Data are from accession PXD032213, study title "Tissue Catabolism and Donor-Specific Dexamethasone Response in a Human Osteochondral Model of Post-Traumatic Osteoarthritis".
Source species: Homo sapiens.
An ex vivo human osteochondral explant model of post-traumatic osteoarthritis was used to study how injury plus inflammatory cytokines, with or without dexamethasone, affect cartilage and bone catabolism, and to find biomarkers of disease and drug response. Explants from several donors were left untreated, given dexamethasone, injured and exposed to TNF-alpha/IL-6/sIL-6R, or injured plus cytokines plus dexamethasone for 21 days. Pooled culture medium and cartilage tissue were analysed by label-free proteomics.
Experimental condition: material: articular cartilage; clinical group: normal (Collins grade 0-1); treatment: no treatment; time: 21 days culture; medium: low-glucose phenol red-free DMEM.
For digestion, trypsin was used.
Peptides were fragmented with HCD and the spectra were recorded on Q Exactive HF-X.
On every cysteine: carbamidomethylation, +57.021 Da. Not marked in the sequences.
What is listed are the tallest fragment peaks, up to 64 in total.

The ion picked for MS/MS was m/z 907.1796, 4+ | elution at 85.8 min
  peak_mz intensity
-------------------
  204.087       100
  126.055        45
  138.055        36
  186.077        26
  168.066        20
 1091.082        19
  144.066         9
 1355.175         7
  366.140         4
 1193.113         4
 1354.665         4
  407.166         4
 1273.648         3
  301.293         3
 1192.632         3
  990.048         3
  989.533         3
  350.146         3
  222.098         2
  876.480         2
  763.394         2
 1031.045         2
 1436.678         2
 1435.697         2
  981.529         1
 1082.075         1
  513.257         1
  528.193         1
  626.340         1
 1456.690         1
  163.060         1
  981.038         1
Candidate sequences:
1. NSFNISNLLVLHLSHNR with an N-glycan of about 1648 Da, composition not settled, probability 90%
Measured neutral mass: 3624.689 Da
Peaks accounted for:
513.257	y4+
626.340	y5+ +L
763.394	y6+ +H
876.480	y7+ +L
138.055	HexNAc fragment oxonium
144.066	HexNAc fragment oxonium
168.066	HexNAc-2H2O oxonium
186.077	HexNAc-H2O oxonium
204.087	HexNAc oxonium
366.140	HexHexNAc oxonium
528.193	Hex2HexNAc oxonium
989.533	Y0++
1091.082	Y1++
1192.632	Y2++
1273.648	Y3++
1354.665	Y4++
1435.697	Y5++
1355.175	Y4++ isotope